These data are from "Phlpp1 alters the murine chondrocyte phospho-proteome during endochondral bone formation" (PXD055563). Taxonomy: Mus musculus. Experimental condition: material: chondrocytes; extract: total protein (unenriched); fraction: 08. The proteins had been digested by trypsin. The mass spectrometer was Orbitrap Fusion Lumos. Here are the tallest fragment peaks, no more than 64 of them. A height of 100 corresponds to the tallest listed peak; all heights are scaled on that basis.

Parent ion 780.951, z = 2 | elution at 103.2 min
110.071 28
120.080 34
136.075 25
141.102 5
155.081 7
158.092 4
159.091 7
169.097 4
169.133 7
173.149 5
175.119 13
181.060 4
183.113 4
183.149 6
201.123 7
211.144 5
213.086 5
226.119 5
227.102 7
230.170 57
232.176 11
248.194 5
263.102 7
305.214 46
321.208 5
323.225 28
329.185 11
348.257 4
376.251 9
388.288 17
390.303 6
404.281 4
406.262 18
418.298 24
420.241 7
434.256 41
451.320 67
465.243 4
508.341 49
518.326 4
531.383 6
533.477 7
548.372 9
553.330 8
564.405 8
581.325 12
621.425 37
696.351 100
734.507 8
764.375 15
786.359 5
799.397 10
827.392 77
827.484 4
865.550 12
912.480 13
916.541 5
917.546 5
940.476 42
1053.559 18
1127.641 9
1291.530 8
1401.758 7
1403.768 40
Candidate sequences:
  (tmtpro)-EFDMILGK(tmtpro) (very high, 99%)
Elemental formula: C59[13C]14H119N11[15N]4O19S
Protein: Nuclear pore complex protein Nup93 (Nup93, Q8BJ71)
Protein positions: 579-586
Protein's organism: Mus musculus
Observed mass: 1559.887 Da
Residues the ladder does not order: none
Explained peaks:
110.071 28 unassigned
120.080 34 imm(F)
136.075 25 unassigned
141.102 5 unassigned
155.081 7 unassigned
158.092 4 unassigned
159.091 7 unassigned
169.097 4 unassigned
169.133 7 unassigned
173.149 5 unassigned
175.119 13 unassigned
181.060 4 unassigned
183.113 4 unassigned
183.149 6 unassigned
201.123 7 unassigned
211.144 5 unassigned
213.086 5 unassigned
226.119 5 unassigned
227.102 7 unassigned
230.170 57 unassigned
232.176 11 unassigned
248.194 5 unassigned
263.102 7 int. FD
305.214 46 cleaved tag
321.208 5 unassigned
323.225 28 unassigned
329.185 11 unassigned
348.257 4 unassigned
376.251 9 unassigned
388.288 17 unassigned
390.303 6 unassigned
404.281 4 unassigned
406.262 18 a1+
418.298 24 unassigned
420.241 7 unassigned
434.256 41 b1+
451.320 67 y1+
465.243 4 unassigned
508.341 49 y2+
518.326 4 unassigned
531.383 6 unassigned
533.477 7 unassigned
548.372 9 unassigned
553.330 8 a2+
564.405 8 unassigned
581.325 12 b2+
621.425 37 y3+
696.351 100 b3+
734.507 8 y4+
764.375 15 unassigned
786.359 5 unassigned
799.397 10 a4+
827.392 77 b4+
827.484 4 unassigned
865.550 12 y5+
912.480 13 a5+
916.541 5 unassigned
917.546 5 unassigned
940.476 42 b5+
1053.559 18 b6+
1127.641 9 y7+
1291.530 8 unassigned
1401.758 7 unassigned
1403.768 40 unassigned